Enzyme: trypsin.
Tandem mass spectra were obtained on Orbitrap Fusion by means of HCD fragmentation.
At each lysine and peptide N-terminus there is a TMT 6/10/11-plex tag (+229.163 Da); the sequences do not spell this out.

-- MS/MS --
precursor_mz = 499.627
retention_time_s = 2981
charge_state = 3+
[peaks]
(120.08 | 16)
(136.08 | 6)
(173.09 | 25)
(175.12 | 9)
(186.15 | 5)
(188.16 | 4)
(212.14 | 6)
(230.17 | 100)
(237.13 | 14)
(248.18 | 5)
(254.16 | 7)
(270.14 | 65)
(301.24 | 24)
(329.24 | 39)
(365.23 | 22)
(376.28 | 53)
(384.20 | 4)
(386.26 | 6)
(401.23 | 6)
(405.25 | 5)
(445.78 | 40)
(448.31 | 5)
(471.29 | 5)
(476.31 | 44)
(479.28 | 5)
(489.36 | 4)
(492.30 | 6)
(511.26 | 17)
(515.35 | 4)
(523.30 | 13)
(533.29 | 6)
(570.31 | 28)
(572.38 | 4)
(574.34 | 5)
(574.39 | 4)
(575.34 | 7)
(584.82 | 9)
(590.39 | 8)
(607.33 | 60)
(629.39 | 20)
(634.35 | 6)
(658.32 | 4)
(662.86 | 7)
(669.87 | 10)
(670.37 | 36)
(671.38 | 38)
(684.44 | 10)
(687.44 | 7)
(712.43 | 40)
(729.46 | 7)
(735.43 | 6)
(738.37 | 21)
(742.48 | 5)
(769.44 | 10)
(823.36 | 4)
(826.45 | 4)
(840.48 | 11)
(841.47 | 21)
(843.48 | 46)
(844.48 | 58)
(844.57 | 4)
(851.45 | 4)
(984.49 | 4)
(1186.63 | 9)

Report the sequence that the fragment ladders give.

The precursor, m/z 499.627 with charge state 3+, has neutral mass 1495.859 Da.

b series (read from the N-terminus; start 1.007, a proton):
b1 329.24: +328.23 = V with the terminal +229.16
b2 492.30: +163.06 = Y
b3 607.33: +115.03 = D
b4 738.37: +131.04 = M
b5 851.45: +113.08 = L/I
Gap between the last b ion and the whole peptide (MH+, less water): 627.41 = a gap, left open

Result: VYDML<gap 627.41>, incomplete where a mass is shown. L = Leu or Ile.

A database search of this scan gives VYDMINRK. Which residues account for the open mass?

NRK[TMT6plex] accounts for the 627.41 gap (calc. 627.402).
Peptide mass: 1495.859 Da (calculated).

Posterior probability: 0.99
Assignments:
376.28: y1
445.78: y5++
584.82: y7++
329.24: b1
492.30: b2
607.33: b3
738.37: b4
851.45: b5
515.35: y2-NH3
629.39: y3-NH3
742.48: y4-NH3
301.24: a1
136.08: Y immonium
230.17: tag ion